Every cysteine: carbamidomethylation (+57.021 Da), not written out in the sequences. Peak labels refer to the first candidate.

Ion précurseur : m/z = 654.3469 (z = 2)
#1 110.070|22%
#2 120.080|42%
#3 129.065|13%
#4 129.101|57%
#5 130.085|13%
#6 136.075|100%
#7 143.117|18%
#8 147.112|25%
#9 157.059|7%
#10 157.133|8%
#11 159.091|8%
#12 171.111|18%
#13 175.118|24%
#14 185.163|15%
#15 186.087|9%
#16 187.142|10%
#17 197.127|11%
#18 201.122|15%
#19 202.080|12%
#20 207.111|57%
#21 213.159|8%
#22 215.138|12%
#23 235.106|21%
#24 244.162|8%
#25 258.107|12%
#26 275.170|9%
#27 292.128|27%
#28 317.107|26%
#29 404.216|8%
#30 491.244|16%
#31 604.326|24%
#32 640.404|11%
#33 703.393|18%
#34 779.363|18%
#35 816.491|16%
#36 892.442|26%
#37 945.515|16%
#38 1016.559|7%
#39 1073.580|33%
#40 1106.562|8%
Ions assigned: int. GA 129.065; y1-H2O 129.101; y1-NH3 130.085; Imm-Y 136.075; y1 147.112; int. LV-CO 185.163; y2-NH3 201.122; a2 207.111; int. LV 213.159; b2 235.106; int. GAE 258.107; y3 275.170; b3 292.128; y4 404.216; y5 491.244; y6 604.326; y7 703.393; y9 945.515; y10 1016.559; y11 1073.580
ID: AYGAELVLSEGAK
Conf.: 99%
Also possible: -
Mods: none | Elemental formula: C58H94N14O20 | Calculated monoisotopic mass: 1306.6769 Da | Matched intensity: 61% | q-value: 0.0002

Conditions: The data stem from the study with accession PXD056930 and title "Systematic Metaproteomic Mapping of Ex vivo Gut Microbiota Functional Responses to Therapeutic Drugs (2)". The sample: organism: human gut metagenome; material: feces (ex vivo cultured gut microbiota). Digested with trypsin. The peptide ions were fragmented by HCD; the mass spectrometer was Orbitrap Exploris 480.